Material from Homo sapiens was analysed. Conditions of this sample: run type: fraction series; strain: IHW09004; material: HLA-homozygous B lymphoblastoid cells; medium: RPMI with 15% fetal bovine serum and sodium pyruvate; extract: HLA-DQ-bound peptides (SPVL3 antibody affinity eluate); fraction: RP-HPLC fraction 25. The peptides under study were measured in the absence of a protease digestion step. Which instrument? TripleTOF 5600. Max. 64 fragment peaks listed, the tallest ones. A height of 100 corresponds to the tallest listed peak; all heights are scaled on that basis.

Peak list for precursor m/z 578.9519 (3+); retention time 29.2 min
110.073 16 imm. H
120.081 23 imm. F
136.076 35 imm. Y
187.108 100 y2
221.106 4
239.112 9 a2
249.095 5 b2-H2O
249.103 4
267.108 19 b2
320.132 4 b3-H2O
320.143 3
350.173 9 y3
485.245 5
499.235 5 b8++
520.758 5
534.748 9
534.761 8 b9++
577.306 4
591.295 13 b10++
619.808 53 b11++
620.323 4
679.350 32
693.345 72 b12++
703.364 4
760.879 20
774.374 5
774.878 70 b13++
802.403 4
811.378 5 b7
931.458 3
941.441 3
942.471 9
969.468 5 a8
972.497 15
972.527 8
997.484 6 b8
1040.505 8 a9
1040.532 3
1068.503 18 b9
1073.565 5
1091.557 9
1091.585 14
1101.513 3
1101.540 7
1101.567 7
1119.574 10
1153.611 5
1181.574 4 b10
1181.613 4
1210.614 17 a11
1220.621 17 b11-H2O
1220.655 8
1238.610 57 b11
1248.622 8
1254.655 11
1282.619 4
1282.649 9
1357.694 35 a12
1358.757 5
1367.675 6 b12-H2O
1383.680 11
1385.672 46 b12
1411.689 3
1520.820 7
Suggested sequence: HEATLRCWALGFYPA (0.99)
Modified residues: none
Precursor error: -0.5 ppm
Bond coverage: 8 of 14
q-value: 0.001
Measured neutral mass: 1733.834 Da